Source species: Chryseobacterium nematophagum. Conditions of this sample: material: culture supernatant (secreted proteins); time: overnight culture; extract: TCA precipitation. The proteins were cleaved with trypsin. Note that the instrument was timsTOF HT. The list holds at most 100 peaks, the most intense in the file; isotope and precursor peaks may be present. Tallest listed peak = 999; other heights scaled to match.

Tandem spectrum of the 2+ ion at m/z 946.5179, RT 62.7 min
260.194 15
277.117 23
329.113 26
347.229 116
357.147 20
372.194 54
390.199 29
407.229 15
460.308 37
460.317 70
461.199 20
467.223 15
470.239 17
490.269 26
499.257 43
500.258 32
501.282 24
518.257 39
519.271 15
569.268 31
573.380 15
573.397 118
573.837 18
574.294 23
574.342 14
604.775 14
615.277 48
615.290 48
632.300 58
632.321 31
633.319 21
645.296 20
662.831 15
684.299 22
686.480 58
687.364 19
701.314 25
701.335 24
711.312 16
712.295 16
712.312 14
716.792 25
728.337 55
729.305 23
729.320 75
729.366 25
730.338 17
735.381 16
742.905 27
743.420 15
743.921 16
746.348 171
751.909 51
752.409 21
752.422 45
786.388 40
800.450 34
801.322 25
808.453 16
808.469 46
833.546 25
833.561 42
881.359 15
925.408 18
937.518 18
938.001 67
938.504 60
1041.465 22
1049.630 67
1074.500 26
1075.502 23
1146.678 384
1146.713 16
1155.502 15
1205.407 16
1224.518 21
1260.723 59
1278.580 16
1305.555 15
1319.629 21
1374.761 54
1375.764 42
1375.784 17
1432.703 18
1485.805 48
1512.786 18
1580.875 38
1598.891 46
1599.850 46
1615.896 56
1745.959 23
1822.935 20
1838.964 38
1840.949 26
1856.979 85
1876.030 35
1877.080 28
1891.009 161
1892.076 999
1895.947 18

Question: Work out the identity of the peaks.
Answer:
260.194	y2 +IK
347.229	y3 +S
460.317	y4 +L
573.397	y5 +L
686.480	y6 +I
833.546	y7 +F
1049.630	y9 +SE
1146.678	y10 +P
573.837	y10^2+
1260.723	y11 +N
1374.761	y12 +N
751.909	y13^2+ +Q
1615.896	y14 +L
808.453	y14^2+
277.117	b2 +EF
390.199	b3 +L
518.257	b4 +Q
632.300	b5 +N
746.348	b6 +N
1319.629	b11
1432.703	b12 +L
1485.805	y13-17
742.905	y13-18^2+
1598.891	y14-17
1745.959	y15-17
372.194	b3-18
615.277	b5-17
728.337	b6-18
729.320	b6-17
1041.465	b9-18
937.518	precursor-18^2+
938.001	precursor-17^2+
461.199	internal-PSEF
687.364	internal-PSEFIL
574.342	y10^2+ isotope
752.409	y13^2+ isotope
938.504	precursor-17^2+ isotope
1375.764	y12 isotope

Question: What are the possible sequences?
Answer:
1) EFLQNNPSEFILLSIK	99%

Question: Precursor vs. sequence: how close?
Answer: The calculated value is m/z 946.5118, and the resulting error is +6.4 ppm.

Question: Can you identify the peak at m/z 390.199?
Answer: m/z 390.199 is due to b3, that is, the first 3 residues (EFL), charge 1+.

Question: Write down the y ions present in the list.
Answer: y2, y3, y4, y5, y6, y7, y9, y10, y11, y12, y13 and y14.

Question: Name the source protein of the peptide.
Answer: 1-phosphatidylinositol phosphodiesterase (D1632_04085, A0A3M7LGE2), residues 137 to 152; the same sequence is also encoded elsewhere (other genes: 1).